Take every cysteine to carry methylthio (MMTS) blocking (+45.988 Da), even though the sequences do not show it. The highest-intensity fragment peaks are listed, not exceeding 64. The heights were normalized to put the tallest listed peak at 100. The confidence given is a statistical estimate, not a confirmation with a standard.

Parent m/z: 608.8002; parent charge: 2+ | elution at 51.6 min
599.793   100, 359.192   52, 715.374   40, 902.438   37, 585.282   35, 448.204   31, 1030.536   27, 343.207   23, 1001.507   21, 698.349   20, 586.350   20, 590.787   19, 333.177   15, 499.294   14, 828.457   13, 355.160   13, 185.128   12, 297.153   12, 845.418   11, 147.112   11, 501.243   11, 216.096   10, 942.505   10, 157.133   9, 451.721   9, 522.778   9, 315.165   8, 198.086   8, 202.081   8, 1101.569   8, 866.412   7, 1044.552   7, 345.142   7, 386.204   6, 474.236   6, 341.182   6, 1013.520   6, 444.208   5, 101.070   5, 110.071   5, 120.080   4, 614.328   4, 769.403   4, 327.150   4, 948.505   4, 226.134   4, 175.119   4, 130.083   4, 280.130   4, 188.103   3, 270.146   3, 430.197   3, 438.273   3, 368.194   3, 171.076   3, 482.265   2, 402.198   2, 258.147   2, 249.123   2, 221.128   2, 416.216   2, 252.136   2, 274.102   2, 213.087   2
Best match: QSVGFLHN[+0.9840]GEK
Posterior probability: 99%
Mods: deamidation on N8; Molecular formula: C53H81N15O18; Theoretical neutral mass: 1215.5884 Da; Mass error: -2.1 ppm; Precursor neutral mass: 1215.586 Da; Order not fixed by the main ion series: Q1-S2, L6-H7, G9-E10
Ion assignments:
- y1, 147.112
- y3, 333.177
- y4, 448.204
- y6, 698.349
- y7, 845.418
- y8, 902.438
- y8^2+, 451.721
- y9, 1001.507
- b2, 216.096
- b3, 315.165
- b7, 769.403
- y2-18, 258.147
- y4-18, 430.197
- b2-18, 198.086
- b3-18, 297.153
- b4-17, 355.160
- b5-18, 501.243
- b6-18, 614.328
- b8-18, 866.412
- a1, 101.070
- a2, 188.103
- p-18^2+, 599.793
- immonium H, 110.071
- immonium F, 120.080

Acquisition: Digestion of the proteins employed trypsin. What were the spectra measured on? LTQ Orbitrap Elite.